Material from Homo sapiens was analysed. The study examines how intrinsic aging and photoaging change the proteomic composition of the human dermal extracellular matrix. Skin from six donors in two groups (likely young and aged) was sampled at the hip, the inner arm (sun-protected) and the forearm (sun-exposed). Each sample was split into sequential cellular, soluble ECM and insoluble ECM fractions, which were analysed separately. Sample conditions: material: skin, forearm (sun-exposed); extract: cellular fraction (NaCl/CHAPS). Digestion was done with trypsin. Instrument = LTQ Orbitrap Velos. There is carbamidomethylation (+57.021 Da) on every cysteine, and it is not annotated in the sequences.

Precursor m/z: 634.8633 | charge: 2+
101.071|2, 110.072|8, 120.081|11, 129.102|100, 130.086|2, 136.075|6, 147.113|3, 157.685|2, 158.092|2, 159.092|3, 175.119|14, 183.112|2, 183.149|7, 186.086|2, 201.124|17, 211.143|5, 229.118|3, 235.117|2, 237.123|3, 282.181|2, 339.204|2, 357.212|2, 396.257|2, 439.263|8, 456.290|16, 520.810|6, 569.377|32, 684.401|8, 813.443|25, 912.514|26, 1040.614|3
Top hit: DLKVEDIPLAR
Confidence in the match: 99%
Modifications: none; Matched intensity: 55%; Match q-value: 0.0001; Organism: Homo sapiens; Neutral mass: 1267.712 Da; Stretches of unproven order: D1-L2, P8-A10
Peak identities: {"569.377": "y5", "912.514": "y8", "813.443": "b7", "201.124": "a2", "456.290": "b4", "175.119": "y1", "439.263": "b4-17", "684.401": "y6", "183.149": "internal IP-28", "520.810": "y9^2+", "211.143": "internal IP", "1040.614": "y9", "229.118": "b2", "339.204": "b3-18", "357.212": "b3", "158.092": "y1-17", "282.181": "internal PLA"}